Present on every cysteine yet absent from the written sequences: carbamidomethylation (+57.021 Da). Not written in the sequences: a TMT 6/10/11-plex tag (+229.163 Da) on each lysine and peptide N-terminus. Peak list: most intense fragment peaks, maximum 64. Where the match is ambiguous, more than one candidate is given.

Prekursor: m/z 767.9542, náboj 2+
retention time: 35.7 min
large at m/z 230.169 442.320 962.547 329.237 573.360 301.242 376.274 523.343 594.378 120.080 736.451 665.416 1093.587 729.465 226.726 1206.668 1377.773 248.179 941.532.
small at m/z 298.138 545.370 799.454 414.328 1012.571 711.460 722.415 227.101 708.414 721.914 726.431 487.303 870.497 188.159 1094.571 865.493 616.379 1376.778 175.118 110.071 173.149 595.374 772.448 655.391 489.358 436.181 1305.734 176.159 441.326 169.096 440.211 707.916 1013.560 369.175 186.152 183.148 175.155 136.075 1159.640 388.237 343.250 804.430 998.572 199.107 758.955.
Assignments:
376.274: y1
523.343: y2
594.378: y3
665.416: y4
736.451: y5
865.493: y6
962.547: y7
1093.587: y8
1206.668: y9
329.237: b1
442.320: b2
573.360: b3
799.454: b5
870.497: b6
941.532: b7
1012.571: b8
1159.640: b9
301.242: a1
414.328: a2
545.370: a3
758.955: precursor-H2O^2+
199.107: internal PE-CO
227.101: internal PE
298.138: internal PEA
369.175: internal PEAA
440.211: internal PEAAA
120.080: immonium F
230.169: tag ion
595.374: y3 isotope
1013.560: b8 isotope
Call: VLMPEAAAFK (99%)
Mods: only the fixed ones
Formula: C66[13C]8H121N13[15N]2O17S
Mass error: -3.7 ppm
Bonds covered: 9 of 9
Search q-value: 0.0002
Neutral mass: 1533.894 Da

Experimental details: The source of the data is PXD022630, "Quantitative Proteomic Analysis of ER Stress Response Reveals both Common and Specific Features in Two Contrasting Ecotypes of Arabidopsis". Sample from Arabidopsis thaliana. Conditions of this sample: material: whole seedlings. Proteins were digested with trypsin. These are HCD spectra acquired on Q Exactive.